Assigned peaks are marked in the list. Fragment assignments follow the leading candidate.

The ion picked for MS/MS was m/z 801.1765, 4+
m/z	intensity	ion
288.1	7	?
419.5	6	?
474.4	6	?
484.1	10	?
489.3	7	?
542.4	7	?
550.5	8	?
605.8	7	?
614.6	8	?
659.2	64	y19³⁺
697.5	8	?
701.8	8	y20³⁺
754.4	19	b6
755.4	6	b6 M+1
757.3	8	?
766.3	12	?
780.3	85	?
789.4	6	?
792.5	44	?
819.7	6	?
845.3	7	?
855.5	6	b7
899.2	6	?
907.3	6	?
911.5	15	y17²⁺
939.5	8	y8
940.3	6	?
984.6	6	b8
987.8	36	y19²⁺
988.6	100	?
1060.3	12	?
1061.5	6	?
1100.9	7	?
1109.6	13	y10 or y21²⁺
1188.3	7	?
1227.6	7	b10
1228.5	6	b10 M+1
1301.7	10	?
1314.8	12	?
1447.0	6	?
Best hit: [+229.1629]-GLGPSLTEDQPGPYLAPGLLGSNIHQQGR, probability 0.90
Monoisotopic mass: 3200.6781 Da
Precursor mass error: -0.4 ppm
Share of listed intensity explained: 32%
Bond coverage: 7 of 28
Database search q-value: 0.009
Precursor neutral mass: 3200.677 Da
Order not fixed by the main ion series: G1-L6, P11-G12, P13-G21, S22-R29

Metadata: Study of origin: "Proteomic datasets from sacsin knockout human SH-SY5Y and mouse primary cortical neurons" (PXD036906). The sample analysed here came from Mus musculus. The digesting enzyme was trypsin. Precursor fragmentation: CID. Fragment m/z values are accurate only to about 0.5.